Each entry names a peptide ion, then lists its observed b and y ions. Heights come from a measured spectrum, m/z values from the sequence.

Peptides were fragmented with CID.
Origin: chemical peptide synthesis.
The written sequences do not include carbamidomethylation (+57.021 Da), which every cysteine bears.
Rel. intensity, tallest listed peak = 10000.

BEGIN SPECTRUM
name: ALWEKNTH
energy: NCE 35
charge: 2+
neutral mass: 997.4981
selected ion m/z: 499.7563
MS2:
156.077 ... 600 (y1)
185.128 ... 500 (b2)
257.124 ... 200 (y2)
371.208 ... 1200 (b3)
371.698 ... 200 (b6²⁺)
407.696 ... 10000 (y6²⁺)
422.222 ... 200 (b7²⁺)
464.238 ... 1100 (y7²⁺)
628.345 ... 2100 (b5)
742.388 ... 200 (b6)
814.384 ... 2600 (y6)
843.436 ... 800 (b7)
END SPECTRUM

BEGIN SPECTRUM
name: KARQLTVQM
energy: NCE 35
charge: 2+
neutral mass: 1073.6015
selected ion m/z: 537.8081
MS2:
242.653 ... 300 (b4²⁺)
278.117 ... 1300 (y2)
299.195 ... 100 (b5²⁺)
349.719 ... 200 (b6²⁺)
356.240 ... 400 (b3)
377.185 ... 400 (y3)
399.253 ... 1100 (b7²⁺)
438.242 ... 300 (y7²⁺)
463.283 ... 10000 (b8²⁺)
473.761 ... 600 (y8²⁺)
478.233 ... 300 (y4)
484.299 ... 600 (b4)
597.383 ... 1300 (b5)
698.431 ... 800 (b6)
719.376 ... 200 (y6)
797.499 ... 5098 (b7)
875.477 ... 300 (y7)
925.558 ... 500 (b8)
946.514 ... 800 (y8)
END SPECTRUM

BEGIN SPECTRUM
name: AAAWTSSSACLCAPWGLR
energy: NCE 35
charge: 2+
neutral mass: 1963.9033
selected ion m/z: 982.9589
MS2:
345.224 ... 700 (y3)
400.198 ... 200 (b4)
501.246 ... 400 (b5)
531.304 ... 400 (y4)
588.278 ... 500 (b6)
602.292 ... 100 (y10²⁺)
628.357 ... 10000 (y5)
675.310 ... 400 (b7)
699.394 ... 5200 (y6)
732.840 ... 200 (y13²⁺)
762.342 ... 500 (b8)
783.364 ... 300 (y14²⁺)
833.379 ... 800 (b9)
859.424 ... 4700 (y7)
876.403 ... 1300 (y15²⁺)
911.922 ... 1000 (y16²⁺)
947.440 ... 400 (y17²⁺)
972.508 ... 1899 (y8)
993.409 ... 200 (b10)
1106.494 ... 1300 (b11)
1132.539 ... 4299 (y9)
1203.576 ... 2400 (y10)
1266.524 ... 1899 (b12)
1290.608 ... 2000 (y11)
1337.561 ... 3201 (b13)
1377.640 ... 1400 (y12)
1434.614 ... 200 (b14)
1464.672 ... 1700 (y13)
1565.720 ... 1100 (y14)
1620.693 ... 600 (b15)
1790.799 ... 600 (b17)
END SPECTRUM

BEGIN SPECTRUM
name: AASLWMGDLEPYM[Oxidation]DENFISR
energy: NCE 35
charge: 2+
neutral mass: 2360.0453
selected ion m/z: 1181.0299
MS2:
375.235 ... 100 (y3)
522.303 ... 200 (y4)
529.277 ... 200 (b5)
636.346 ... 200 (y5)
660.317 ... 300 (b6)
717.339 ... 100 (b7)
765.389 ... 300 (y6)
832.366 ... 300 (b8)
880.416 ... 600 (y7)
916.895 ... 100 (y15²⁺)
945.450 ... 800 (b9)
1009.935 ... 1200 (y16²⁺)
1027.451 ... 400 (y8)
1066.477 ... 200 (y17²⁺)
1074.492 ... 2200 (b10)
1109.993 ... 200 (y18²⁺)
1287.567 ... 10000 (y10)
1334.609 ... 200 (b12)
1416.610 ... 2200 (y11)
1481.644 ... 200 (b13)
1529.694 ... 800 (y12)
1644.721 ... 300 (y13)
1701.742 ... 1300 (y14)
1725.714 ... 100 (b15)
1832.783 ... 600 (y15)
END SPECTRUM

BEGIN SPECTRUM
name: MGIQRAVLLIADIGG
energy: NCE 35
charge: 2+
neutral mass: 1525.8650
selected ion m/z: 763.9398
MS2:
246.145 ... 200 (y3)
361.172 ... 400 (y4)
430.212 ... 100 (b4)
432.209 ... 1600 (y5)
491.797 ... 1200 (b9²⁺)
545.293 ... 1600 (y6)
548.339 ... 2000 (b10²⁺)
549.338 ... 1000 (y11²⁺)
583.858 ... 900 (b11²⁺)
586.313 ... 500 (b5)
613.367 ... 800 (y12²⁺)
641.371 ... 10000 (b12²⁺)
657.350 ... 500 (b6)
658.377 ... 1100 (y7)
669.909 ... 3301 (y13²⁺)
697.913 ... 5200 (b13²⁺)
726.424 ... 8999 (b14²⁺)
756.419 ... 800 (b7)
869.503 ... 1600 (b8)
870.529 ... 700 (y9)
982.587 ... 3101 (b9)
1095.671 ... 5000 (b10)
1097.668 ... 300 (y11)
1166.708 ... 1100 (b11)
1225.726 ... 200 (y12)
1281.735 ... 500 (b12)
1338.810 ... 200 (y13)
END SPECTRUM

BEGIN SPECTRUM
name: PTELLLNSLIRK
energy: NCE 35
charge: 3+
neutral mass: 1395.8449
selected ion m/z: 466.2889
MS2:
199.108 ... 723 (b2)
265.195 ... 241 (y4²⁺)
303.214 ... 361 (y2)
308.711 ... 602 (y5²⁺)
328.150 ... 361 (b3)
365.732 ... 1326 (y6²⁺)
416.298 ... 2048 (y3)
422.274 ... 964 (y7²⁺)
441.234 ... 964 (b4)
478.816 ... 844 (y8²⁺)
529.382 ... 1085 (y4)
535.358 ... 1807 (y9²⁺)
554.318 ... 2048 (b5)
599.880 ... 6025 (y10²⁺)
616.414 ... 1687 (y5)
625.877 ... 602 (b11²⁺)
650.403 ... 10000 (y11²⁺)
667.403 ... 844 (b6)
730.457 ... 1326 (y6)
781.445 ... 241 (b7)
843.541 ... 241 (y7)
868.477 ... 241 (b8)
END SPECTRUM